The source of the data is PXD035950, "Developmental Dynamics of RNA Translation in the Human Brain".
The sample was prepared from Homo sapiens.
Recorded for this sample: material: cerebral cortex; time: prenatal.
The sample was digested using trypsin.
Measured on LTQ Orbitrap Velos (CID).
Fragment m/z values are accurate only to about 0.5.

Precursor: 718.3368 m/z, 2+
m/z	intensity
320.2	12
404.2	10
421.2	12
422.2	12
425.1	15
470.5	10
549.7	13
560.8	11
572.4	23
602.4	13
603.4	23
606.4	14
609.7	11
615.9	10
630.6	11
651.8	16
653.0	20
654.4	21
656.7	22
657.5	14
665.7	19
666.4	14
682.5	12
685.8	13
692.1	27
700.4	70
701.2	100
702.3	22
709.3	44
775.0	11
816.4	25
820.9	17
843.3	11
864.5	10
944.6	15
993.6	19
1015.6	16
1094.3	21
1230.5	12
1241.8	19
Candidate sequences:
1. GHFTEEDKATITS, probability 0.99
Monoisotopic mass: 1434.6627 Da
Error: -2.5 ppm
Share of listed intensity explained: 26%
Peptide ends: one end was not made by the enzyme
Stretches of unproven order: G1-H2, F3-T4, E6-D7, I11-S13
Labelled peaks: y_3 = 320.2, y_8 = 864.5, y_9 = 993.6, y_11 = 1241.8, b_5 = 572.4, b_7 = 816.4, b_8 = 944.6, b_9 = 1015.6, y_6-NH3 = 603.4, parent-H2O^2+ = 709.3